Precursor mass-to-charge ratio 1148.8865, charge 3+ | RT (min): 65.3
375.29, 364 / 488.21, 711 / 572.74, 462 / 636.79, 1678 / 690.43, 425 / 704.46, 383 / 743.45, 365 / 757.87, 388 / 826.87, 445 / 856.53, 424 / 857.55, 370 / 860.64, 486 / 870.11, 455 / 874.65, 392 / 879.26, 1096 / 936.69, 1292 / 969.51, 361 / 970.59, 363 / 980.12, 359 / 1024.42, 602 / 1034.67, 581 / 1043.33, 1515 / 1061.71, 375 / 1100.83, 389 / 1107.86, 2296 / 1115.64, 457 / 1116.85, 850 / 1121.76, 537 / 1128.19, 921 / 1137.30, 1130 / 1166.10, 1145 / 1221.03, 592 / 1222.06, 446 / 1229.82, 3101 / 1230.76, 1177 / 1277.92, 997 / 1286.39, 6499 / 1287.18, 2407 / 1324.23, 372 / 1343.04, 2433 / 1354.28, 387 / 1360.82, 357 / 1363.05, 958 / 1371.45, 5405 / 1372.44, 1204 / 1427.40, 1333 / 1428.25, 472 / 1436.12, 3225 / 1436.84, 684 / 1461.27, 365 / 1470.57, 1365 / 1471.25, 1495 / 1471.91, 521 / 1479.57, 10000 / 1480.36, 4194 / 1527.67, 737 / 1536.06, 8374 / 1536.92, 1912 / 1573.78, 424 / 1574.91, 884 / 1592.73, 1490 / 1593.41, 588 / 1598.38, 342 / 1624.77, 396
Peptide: M[Oxidation]NLLSEGILEDENVDENNQPINSGISVDKNK (prob. 99%)
Formula: C142H234N40O57S
Monoisotopic mass: 3443.6362 Da
Error: +0.4 ppm
Cleavages seen: 16 of 30
Protein match: Flagellar M-ring protein (fliF, A0A9P3U153)
Species: Clostridioides difficile
Neutral mass: 3443.638 Da
Stretches of unproven order: M1-L3, E10-D11, N13-V14, E16-Q19, P20-I21, N22-S23, G24-I25, S26-V27, D28-K31
Annotation:
m/z 375.29: b3
m/z 488.21: b4
m/z 636.79: y12^2+
m/z 690.43: y6
m/z 704.46: b6
m/z 743.45: b7-H2O
m/z 856.53: b8-H2O
m/z 860.64: y8
m/z 870.11: y16-H2O^2+
m/z 879.26: y16^2+
m/z 936.69: y17^2+
m/z 969.51: b9-H2O
m/z 970.59: b9-NH3
m/z 1043.33: y19^2+
m/z 1061.71: y10
m/z 1107.86: y20^2+
m/z 1229.82: y22^2+
m/z 1286.39: y23^2+
m/z 1343.04: y24^2+
m/z 1360.82: b12
m/z 1371.45: y25^2+
m/z 1436.12: y26^2+
m/z 1471.25: b27^2+
m/z 1479.57: y27^2+
m/z 1536.06: y28^2+
m/z 1573.78: b14
m/z 1592.73: b29^2+ or y29^2+

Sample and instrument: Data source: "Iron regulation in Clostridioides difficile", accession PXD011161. Species sampled: Clostridioides difficile 050-P50-2011. Recorded for this sample: material: cells (cytoplasmic proteome); genotype: wild type; treatment: low iron; dose: 0.2 µM iron; time: exponential growth phase; medium: Clostridium difficile minimal medium (CDMM). Digested with trypsin. Acquired on LTQ Orbitrap Elite with CID. Fragment tolerance: 0.5 m/z.